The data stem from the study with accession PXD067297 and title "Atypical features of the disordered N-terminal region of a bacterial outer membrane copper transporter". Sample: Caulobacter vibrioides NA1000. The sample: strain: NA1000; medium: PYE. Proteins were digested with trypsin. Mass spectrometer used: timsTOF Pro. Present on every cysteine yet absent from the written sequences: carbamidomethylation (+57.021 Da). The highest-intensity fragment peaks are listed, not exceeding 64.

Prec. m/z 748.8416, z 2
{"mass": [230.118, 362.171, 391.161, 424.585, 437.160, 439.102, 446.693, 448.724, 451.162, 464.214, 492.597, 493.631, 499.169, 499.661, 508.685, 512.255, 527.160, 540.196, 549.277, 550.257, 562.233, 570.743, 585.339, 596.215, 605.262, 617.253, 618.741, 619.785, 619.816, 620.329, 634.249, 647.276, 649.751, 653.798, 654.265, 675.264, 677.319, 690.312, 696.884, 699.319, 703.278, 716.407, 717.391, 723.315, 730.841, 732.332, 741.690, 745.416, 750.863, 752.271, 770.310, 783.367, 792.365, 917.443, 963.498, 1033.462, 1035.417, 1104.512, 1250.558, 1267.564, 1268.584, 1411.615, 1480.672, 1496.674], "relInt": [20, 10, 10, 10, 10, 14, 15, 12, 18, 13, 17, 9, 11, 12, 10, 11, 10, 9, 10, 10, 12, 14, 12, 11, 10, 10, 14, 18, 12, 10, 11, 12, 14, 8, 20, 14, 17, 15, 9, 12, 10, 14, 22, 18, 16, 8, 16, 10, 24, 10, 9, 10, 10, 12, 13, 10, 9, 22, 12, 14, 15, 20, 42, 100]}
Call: TQYANQNEFEPR, 90%
Modifications: none | Elemental formula: C64H93N19O23 | Error: -0.3 ppm | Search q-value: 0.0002 | Measured neutral mass: 1495.669 Da | Order not shown by the fragments: T1-Q2, N5-N7, E8-R12
Fragment assignments: 677.319 is y(5), 1033.462 is y(8), 1104.512 is y(9), 1267.564 is y(10), 464.214 is b(4), 1250.558 is y(10)-NH3, 1496.674 is precursor